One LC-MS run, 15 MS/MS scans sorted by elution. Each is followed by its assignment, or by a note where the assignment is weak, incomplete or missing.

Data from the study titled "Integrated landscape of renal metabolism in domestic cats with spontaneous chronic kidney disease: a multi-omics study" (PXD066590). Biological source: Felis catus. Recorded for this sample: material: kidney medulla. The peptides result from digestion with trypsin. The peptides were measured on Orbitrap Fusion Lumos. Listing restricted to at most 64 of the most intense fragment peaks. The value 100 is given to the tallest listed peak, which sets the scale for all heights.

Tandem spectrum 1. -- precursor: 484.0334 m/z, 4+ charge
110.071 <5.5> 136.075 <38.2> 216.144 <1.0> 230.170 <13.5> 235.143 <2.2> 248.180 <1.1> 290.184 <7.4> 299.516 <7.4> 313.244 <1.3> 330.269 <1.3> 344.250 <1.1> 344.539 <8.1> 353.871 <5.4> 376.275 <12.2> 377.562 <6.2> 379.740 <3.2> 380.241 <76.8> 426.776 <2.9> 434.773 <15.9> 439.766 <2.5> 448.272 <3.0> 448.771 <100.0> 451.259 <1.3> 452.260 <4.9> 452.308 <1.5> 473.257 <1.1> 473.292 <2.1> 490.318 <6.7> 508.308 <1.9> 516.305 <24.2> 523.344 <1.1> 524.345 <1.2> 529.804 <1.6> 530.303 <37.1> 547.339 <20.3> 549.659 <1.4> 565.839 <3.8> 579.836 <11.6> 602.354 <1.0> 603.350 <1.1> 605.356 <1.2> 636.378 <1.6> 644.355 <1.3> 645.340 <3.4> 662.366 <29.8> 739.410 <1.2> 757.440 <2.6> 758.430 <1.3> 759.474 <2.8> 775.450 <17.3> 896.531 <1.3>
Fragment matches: {"376.275": "y1", "490.318": "y2", "547.339": "y3", "662.366": "y4", "775.450": "y5", "645.340": "y9++", "759.474": "b3", "380.241": "b3++", "896.531": "b4", "448.771": "b4++", "299.516": "b4+++", "530.303": "b5++", "353.871": "b5+++", "579.836": "b6++", "636.378": "b7++", "473.292": "y2-NH3", "644.355": "y4-H2O", "758.430": "y5-NH3", "439.766": "b4-H2O++", "110.071": "immonium H", "136.075": "immonium Y", "230.170": "tag ion"}
Interpretation: (+229.16)-K(+229.16)GDHYVLN(+0.98)GNK(+229.16) 99%
Elemental formula: C78[13C]12H144N19[15N]3O24; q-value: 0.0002

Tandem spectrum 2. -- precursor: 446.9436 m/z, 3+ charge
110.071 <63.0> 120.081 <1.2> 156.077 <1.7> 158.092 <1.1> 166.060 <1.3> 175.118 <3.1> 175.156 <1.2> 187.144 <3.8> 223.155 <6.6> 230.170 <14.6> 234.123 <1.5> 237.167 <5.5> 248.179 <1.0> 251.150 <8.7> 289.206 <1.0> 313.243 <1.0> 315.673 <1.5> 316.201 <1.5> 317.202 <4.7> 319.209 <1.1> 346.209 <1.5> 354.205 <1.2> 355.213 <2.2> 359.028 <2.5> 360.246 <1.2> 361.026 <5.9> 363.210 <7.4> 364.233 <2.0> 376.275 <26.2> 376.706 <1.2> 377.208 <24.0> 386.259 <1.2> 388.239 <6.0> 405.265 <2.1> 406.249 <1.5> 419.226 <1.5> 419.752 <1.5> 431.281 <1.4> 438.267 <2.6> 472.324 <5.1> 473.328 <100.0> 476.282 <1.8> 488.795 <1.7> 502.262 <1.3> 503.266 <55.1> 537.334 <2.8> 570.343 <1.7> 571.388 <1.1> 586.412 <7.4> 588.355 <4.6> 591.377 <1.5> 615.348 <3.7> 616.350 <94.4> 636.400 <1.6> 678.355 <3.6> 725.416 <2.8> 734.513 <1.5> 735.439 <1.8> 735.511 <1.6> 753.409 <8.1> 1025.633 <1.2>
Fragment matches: {"376.275": "y1", "473.328": "y2", "237.167": "y2++", "586.412": "y3", "317.202": "b1", "388.239": "b2", "503.266": "b3", "616.350": "b4", "753.409": "b5", "377.208": "b5++", "289.206": "a1", "360.246": "a2", "588.355": "a4", "725.416": "a5", "223.155": "internal LH-CO", "251.150": "internal LH", "364.233": "internal LHL", "110.071": "immonium H", "230.170": "tag ion"}
Interpretation: (+229.16)-SAN(+0.98)LHLPK(+229.16) 99%
Elemental formula: C55[13C]8H105N13[15N]2O16; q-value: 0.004

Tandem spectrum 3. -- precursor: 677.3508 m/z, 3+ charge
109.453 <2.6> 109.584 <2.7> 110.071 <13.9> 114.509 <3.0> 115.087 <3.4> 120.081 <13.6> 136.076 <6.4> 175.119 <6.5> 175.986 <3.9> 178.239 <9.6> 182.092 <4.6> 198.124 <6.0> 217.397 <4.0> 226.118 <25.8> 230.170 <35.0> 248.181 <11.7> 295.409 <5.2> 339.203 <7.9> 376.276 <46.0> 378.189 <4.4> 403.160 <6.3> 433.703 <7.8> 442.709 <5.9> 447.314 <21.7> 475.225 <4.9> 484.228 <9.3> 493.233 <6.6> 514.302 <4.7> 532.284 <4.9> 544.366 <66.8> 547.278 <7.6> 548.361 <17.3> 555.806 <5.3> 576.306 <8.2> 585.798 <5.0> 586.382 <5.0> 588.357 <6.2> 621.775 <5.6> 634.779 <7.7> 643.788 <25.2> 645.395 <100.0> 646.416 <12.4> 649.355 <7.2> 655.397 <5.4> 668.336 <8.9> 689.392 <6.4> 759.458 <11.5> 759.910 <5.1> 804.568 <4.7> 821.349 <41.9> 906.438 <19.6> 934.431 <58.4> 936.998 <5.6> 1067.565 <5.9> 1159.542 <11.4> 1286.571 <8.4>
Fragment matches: {"376.276": "y1", "447.314": "y2", "548.361": "y3", "668.336": "b3", "378.189": "b4++", "442.709": "b5++", "493.233": "b6++", "1286.571": "b8", "643.788": "b8++", "433.703": "b5-H2O++", "484.228": "b6-H2O++", "634.779": "b8-H2O++", "403.160": "internal TWD", "110.071": "immonium H", "230.170": "tag ion"}
Interpretation: (+229.16)-WDHSQ(+0.98)TWDVPTAK(+229.16) 98%
Elemental formula: C87[13C]8H138N20[15N]2O27; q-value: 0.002

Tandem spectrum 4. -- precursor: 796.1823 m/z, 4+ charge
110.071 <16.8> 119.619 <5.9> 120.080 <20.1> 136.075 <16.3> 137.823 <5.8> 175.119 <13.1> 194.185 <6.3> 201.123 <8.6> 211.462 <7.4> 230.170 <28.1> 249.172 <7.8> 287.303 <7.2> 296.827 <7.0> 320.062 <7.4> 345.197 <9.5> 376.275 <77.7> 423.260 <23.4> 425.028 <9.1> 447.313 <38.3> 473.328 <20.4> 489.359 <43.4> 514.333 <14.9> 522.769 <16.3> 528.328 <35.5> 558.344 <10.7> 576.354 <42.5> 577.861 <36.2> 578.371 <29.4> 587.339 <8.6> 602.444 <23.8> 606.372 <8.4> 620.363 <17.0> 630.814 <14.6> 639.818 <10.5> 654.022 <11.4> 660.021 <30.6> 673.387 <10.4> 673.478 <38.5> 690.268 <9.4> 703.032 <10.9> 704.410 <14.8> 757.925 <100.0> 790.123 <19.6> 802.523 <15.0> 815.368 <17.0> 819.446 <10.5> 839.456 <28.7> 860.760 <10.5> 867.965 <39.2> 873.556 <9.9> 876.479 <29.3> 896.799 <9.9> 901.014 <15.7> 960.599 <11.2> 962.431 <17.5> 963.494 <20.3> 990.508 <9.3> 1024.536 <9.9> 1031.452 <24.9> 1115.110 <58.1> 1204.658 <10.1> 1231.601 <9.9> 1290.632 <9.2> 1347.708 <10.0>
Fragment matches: {"376.275": "y1", "489.359": "y2", "602.444": "y3", "673.478": "y4", "802.523": "y5", "873.556": "y6", "960.599": "y7", "1204.658": "y9", "660.021": "b14+++", "703.032": "b15+++", "1290.632": "b20++", "860.760": "b20+++", "136.075": "immonium Y", "230.170": "tag ion"}
Interpretation: EK(+229.16)EPIVGSTDYGK(+229.16)DEDSAEALLK(+229.16) 90%
Elemental formula: C131[13C]12H232N29[15N]3O48; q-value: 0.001

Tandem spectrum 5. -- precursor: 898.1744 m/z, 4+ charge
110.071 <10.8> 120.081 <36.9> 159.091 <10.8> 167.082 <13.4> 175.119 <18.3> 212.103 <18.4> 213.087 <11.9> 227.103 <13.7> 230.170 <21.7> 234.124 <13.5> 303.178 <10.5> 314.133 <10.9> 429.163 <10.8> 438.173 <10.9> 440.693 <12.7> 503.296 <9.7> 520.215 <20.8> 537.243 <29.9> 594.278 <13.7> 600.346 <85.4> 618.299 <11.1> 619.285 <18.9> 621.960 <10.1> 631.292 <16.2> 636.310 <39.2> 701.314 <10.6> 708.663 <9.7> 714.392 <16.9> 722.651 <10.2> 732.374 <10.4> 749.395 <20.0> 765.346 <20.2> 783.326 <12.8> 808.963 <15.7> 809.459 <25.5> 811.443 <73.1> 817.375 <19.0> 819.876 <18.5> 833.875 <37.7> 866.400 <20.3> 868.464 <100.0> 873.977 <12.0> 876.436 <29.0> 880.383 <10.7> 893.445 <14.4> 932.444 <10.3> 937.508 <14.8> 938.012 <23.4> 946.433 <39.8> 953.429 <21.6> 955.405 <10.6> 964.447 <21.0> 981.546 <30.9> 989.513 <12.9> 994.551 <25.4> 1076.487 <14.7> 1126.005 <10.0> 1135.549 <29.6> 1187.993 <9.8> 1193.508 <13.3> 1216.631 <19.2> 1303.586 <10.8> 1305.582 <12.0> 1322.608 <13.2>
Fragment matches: {"175.119": "y1", "303.178": "y2", "503.296": "y4", "600.346": "y5", "714.392": "y6", "811.443": "y7", "868.464": "y8", "981.546": "y9", "438.173": "b4", "537.243": "b5", "636.310": "b6", "749.395": "b7", "893.445": "b9", "520.215": "b5-NH3", "618.299": "b6-H2O", "619.285": "b6-NH3", "732.374": "b7-NH3", "1303.586": "b13-H2O", "701.314": "b14-NH3++", "212.103": "internal PN", "213.087": "internal DP", "314.133": "internal PSE", "429.163": "internal PSED", "110.071": "immonium H", "120.081": "immonium F"}
Interpretation: QDHGVVISGPSEDPDMAGGHGPYSFALGPNPTVQR 90%
Elemental formula: C155H233N45O52S; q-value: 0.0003

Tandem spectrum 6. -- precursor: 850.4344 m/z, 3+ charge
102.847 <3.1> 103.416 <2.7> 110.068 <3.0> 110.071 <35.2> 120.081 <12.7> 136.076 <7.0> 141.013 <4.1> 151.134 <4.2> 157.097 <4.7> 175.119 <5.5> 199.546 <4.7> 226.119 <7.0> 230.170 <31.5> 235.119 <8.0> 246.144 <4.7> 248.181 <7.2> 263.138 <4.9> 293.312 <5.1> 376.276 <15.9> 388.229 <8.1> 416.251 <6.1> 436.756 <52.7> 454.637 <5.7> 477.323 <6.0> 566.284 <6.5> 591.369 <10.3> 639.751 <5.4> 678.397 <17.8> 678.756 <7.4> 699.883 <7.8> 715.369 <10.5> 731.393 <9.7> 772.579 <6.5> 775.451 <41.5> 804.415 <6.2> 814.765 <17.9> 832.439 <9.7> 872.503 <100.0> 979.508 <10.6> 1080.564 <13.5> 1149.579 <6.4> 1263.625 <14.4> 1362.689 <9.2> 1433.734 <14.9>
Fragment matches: {"376.276": "y1", "477.323": "y2", "591.369": "y3", "678.397": "y4", "775.451": "y5", "388.229": "y5++", "872.503": "y6", "436.756": "y6++", "416.251": "b1", "235.119": "internal HP", "110.071": "immonium H", "120.081": "immonium F", "230.170": "tag ion"}
Interpretation: (+229.16)-WLSETFTC(+57.02)N(+0.98)VAHPPSNTK(+229.16) with an M+1 precursor 85%
Elemental formula: C108[13C]8H176N26[15N]2O34S

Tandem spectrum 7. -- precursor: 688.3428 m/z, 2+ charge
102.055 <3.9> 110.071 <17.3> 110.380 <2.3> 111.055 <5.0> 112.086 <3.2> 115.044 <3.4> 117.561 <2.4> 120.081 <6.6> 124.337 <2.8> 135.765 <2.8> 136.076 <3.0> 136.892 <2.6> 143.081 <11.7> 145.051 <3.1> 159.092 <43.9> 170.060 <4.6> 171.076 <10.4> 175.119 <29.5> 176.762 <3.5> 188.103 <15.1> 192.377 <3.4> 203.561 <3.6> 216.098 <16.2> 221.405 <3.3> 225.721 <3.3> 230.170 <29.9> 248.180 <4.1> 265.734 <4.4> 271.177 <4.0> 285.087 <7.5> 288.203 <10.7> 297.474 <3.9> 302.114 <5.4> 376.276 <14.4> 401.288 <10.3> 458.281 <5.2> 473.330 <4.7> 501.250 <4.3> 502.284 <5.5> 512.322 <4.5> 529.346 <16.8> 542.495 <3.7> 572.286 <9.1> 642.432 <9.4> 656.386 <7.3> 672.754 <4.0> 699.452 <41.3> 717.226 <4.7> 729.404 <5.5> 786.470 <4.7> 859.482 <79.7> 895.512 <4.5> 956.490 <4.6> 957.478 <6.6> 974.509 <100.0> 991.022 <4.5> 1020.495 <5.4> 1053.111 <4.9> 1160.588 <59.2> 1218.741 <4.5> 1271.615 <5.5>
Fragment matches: {"175.119": "y1", "1160.588": "y11", "216.098": "b3", "111.055": "b2-H2O", "188.103": "a3", "102.055": "immonium E", "112.086": "immonium R-NH3"}
Interpretation: GASERANGSGSRAR 60%

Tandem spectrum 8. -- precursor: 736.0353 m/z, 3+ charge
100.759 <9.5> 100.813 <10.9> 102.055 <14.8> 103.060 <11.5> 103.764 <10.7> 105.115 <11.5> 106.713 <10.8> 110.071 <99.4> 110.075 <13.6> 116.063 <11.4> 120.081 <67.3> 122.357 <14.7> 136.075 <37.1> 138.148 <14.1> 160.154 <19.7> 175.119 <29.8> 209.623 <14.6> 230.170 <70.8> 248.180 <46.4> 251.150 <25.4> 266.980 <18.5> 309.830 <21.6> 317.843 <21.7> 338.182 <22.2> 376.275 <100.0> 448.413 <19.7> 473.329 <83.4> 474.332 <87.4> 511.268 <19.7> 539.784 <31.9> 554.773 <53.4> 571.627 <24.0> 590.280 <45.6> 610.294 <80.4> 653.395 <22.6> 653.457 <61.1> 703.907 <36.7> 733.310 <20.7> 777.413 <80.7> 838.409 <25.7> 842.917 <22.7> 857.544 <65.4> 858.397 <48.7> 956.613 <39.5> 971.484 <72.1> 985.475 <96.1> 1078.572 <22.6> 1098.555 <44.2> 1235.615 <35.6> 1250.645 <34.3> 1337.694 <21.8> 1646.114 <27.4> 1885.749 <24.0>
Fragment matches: {"175.119": "y1", "610.294": "y5", "838.409": "y7", "985.475": "y8", "1098.555": "y9", "1235.615": "y10", "590.280": "b3", "858.397": "b6", "971.484": "b7", "554.773": "b8++", "110.071": "immonium H", "120.081": "immonium F", "136.075": "immonium Y", "230.170": "tag ion"}
Interpretation: (+229.16)-DMNPGNLHLFIN(+0.98)AYNSR 98%
Elemental formula: C94[13C]4H149N26[15N]O29S; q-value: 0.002

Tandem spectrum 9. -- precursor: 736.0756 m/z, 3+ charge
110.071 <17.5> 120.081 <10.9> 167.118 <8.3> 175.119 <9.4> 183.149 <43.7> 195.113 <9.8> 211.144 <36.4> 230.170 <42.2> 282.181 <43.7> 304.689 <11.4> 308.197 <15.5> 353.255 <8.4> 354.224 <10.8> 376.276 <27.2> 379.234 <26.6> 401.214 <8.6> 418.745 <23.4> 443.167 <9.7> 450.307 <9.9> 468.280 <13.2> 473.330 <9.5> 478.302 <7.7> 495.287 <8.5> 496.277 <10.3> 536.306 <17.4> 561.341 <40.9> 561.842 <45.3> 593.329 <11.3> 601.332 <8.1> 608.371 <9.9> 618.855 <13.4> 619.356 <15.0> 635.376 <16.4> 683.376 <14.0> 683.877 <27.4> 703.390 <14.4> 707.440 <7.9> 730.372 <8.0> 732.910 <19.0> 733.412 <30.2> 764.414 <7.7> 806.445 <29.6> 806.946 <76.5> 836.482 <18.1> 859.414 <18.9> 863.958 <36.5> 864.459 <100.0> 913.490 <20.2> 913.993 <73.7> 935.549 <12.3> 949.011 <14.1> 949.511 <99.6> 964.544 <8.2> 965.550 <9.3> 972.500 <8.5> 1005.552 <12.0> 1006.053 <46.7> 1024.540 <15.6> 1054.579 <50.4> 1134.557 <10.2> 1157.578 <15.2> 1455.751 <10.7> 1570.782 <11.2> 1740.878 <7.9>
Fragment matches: {"175.119": "y1", "401.214": "y3", "601.332": "y5", "730.372": "y6", "859.414": "y7", "972.500": "y8", "1157.578": "y10", "495.287": "b2", "608.371": "b3", "304.689": "b3++", "707.440": "b4", "354.224": "b4++", "836.482": "b5", "418.745": "b5++", "935.549": "b6", "468.280": "b6++", "110.071": "immonium H", "230.170": "tag ion"}
Interpretation: (+229.16)-HQLVEVIGQLEESLPER with an M+1 precursor 90%
Elemental formula: C94[13C]4H162N25[15N]O31; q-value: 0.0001

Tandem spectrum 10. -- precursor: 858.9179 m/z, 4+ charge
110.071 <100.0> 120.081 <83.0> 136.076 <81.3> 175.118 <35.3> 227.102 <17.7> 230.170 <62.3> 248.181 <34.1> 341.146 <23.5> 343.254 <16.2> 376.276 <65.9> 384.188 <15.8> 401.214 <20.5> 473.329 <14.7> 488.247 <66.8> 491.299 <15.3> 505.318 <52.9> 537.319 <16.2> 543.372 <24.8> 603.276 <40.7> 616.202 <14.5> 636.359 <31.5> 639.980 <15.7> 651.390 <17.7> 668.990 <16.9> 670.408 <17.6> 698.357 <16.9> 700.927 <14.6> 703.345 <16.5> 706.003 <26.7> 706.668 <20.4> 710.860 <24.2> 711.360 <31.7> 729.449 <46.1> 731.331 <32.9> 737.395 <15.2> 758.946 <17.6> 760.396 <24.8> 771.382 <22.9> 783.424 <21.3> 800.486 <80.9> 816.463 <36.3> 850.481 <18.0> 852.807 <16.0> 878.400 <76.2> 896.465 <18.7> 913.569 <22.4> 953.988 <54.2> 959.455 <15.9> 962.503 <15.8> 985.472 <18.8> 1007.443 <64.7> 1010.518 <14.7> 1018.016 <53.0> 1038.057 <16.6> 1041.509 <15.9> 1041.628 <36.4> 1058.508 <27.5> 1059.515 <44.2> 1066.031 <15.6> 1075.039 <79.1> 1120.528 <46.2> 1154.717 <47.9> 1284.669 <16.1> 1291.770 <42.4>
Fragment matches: {"175.118": "y1", "401.214": "y3", "488.247": "y4", "603.276": "y5", "731.331": "y6", "878.400": "y7", "1007.443": "y8", "1120.528": "y9", "343.254": "b1", "543.372": "b3", "729.449": "b4", "800.486": "b5", "913.569": "b6", "1041.628": "b7", "1154.717": "b8", "1291.770": "b9", "758.946": "b11++", "816.463": "b12++", "953.988": "b14++", "1018.016": "b15++", "1075.039": "b16++", "384.188": "y3-NH3", "1066.031": "b16-H2O++", "227.102": "internal PE", "341.146": "internal PQD", "616.202": "internal PQDC(+57.02)D", "110.071": "immonium H", "120.081": "immonium F", "136.076": "immonium Y", "230.170": "tag ion"}
Interpretation: (+229.16)-ITVWALQLHPQDC(+57.02)DQNYLEFQDSPER with an M+1 precursor 99%
Elemental formula: C149[13C]4H228N39[15N]O48S; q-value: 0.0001

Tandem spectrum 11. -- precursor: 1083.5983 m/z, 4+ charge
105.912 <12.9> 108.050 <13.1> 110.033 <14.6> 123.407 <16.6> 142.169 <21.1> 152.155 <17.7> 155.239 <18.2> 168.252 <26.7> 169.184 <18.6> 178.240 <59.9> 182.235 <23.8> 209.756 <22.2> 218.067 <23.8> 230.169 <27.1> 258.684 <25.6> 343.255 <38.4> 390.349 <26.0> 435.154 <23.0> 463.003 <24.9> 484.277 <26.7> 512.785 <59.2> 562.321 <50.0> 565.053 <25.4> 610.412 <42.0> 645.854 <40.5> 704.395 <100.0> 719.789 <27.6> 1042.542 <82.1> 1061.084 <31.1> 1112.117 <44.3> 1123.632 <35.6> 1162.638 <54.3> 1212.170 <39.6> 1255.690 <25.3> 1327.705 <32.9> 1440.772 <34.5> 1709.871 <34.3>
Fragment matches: {"1042.542": "y10", "1440.772": "y13", "1709.871": "y16", "1112.117": "y19++", "1162.638": "y20++", "1212.170": "y21++", "1255.690": "y22++", "1327.705": "y24++", "343.255": "b1", "610.412": "b4", "1123.632": "b10", "230.169": "tag ion"}
Interpretation: (+229.16)-LPAVGGNEGVGQVVAVGSSVTGVK(+229.16)PGDWVIPANAGLGTWR with an M+1 precursor 90%
Elemental formula: C189[13C]8H315N51[15N]2O56; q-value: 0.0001

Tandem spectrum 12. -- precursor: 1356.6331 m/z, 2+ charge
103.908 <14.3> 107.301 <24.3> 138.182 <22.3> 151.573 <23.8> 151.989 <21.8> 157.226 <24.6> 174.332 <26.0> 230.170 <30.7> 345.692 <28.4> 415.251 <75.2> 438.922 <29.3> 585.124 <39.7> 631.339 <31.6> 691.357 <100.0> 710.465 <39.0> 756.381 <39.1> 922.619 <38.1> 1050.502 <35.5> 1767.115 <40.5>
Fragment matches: {"691.357": "y6", "1050.502": "y9", "415.251": "b2", "230.170": "tag ion"}
Interpretation: (+229.16)-GQWGTVC(+57.02)DNLWDLMDASVVC(+57.02)R with an M+1 precursor 60%

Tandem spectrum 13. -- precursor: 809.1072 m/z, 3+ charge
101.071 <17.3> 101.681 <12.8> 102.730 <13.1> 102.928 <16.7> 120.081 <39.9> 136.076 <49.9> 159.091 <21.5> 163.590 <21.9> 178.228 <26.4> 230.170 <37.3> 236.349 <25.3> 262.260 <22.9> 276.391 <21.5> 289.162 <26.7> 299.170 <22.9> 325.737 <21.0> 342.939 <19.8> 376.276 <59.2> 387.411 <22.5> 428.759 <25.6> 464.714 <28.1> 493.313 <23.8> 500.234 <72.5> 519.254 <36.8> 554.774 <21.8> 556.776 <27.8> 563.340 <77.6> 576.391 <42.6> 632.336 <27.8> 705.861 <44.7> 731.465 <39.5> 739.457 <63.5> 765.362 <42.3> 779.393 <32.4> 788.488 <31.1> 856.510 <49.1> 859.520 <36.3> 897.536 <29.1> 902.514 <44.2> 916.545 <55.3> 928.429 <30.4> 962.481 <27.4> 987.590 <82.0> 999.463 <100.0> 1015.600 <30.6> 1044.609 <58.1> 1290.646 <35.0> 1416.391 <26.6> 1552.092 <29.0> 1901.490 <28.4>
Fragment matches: {"376.276": "y1", "576.391": "y3", "739.457": "y4", "902.514": "y5", "1015.600": "y6", "765.362": "b4", "928.429": "b5", "999.463": "b6", "299.170": "internal LAN", "101.071": "immonium Q", "136.076": "immonium Y", "230.170": "tag ion"}
Interpretation: (+229.16)-N(+0.98)YQEYALANIIYYSLK(+229.16) 70% or (+229.16)-NYQ(+0.98)EYALANIIYYSLK(+229.16) 25%

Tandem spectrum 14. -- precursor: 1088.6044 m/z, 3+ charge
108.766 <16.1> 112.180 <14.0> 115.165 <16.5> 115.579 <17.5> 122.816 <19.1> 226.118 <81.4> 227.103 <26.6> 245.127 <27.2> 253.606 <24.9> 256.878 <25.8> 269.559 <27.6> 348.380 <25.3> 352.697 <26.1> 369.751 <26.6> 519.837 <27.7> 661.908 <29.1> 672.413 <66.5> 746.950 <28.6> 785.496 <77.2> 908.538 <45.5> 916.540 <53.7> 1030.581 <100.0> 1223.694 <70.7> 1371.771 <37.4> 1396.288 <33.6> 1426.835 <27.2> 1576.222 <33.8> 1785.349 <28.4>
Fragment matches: {"908.538": "y6", "1223.694": "y9", "672.413": "b4", "785.496": "b5", "916.540": "b6", "1030.581": "b7"}
Interpretation: (+229.16)-TVLELMNPEAQLPQVFPFAAGLYQK(+229.16) with an M+1 precursor 90%
Elemental formula: C147[13C]8H242N32[15N]2O40S; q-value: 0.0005

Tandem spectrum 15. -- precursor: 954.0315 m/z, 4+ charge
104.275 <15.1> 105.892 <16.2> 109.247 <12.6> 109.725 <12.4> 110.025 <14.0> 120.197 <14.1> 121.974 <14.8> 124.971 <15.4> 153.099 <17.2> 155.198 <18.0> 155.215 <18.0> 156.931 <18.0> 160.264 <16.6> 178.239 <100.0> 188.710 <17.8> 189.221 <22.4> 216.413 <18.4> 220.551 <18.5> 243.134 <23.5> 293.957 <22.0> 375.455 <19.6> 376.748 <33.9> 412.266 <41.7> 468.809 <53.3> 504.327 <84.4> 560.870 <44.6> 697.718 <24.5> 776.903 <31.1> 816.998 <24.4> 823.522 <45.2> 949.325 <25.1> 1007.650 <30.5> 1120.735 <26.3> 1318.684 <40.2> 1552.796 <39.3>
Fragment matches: {"1318.684": "y12", "1552.796": "y14", "776.903": "y14++", "823.522": "b7", "1007.650": "b9", "1120.735": "b10"}
Interpretation: (+229.16)-VLGPGVALALLEAQAATGAIVDPHSLETLSVDEAVR with an M+1 precursor 60%